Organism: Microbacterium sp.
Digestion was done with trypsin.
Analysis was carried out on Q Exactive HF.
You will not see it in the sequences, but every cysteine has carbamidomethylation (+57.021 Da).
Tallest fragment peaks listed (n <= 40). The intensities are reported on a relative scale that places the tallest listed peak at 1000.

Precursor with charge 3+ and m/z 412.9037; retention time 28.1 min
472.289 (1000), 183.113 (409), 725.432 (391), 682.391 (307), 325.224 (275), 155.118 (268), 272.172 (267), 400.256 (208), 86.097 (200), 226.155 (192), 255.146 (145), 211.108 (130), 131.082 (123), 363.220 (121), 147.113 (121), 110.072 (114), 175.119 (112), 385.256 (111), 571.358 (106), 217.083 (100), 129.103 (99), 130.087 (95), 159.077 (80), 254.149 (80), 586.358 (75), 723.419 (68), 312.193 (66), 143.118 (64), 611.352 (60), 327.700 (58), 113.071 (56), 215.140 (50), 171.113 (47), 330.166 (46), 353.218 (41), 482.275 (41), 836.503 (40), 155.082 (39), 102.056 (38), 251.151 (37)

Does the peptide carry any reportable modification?
No, nothing to report.

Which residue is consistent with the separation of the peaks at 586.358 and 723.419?
Here the gap is 137.061, a match for histidine (H) with its residue mass of 137.059.

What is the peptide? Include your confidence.
ASEILHSVPGVK (0.99)

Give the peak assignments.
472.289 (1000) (unknown), 183.113 (409) (unknown), 725.432 (391) (unknown), 682.391 (307) (unknown), 325.224 (275) (unknown), 155.118 (268) (unknown), 272.172 (267) (unknown), 400.256 (208) (y4), 86.097 (200) (imm(L/I)), 226.155 (192) (unknown), 255.146 (145) (unknown), 211.108 (130) (unknown), 131.082 (123) (a2), 363.220 (121) (unknown), 147.113 (121) (y1), 110.072 (114) (imm(H)), 175.119 (112) (unknown), 385.256 (111) (unknown), 571.358 (106) (unknown), 217.083 (100) (unknown), 129.103 (99) (y1-H2O), 130.087 (95) (y1-NH3), 159.077 (80) (b2), 254.149 (80) (unknown), 586.358 (75) (y6), 723.419 (68) (y7), 312.193 (66) (unknown), 143.118 (64) (unknown), 611.352 (60) (unknown), 327.700 (58) (unknown), 113.071 (56) (unknown), 215.140 (50) (unknown), 171.113 (47) (unknown), 330.166 (46) (unknown), 353.218 (41) (unknown), 482.275 (41) (unknown), 836.503 (40) (y8), 155.082 (39) (unknown), 102.056 (38) (imm(E)), 251.151 (37) (unknown)

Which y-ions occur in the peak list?
y1, y4, y6, y7 and y8.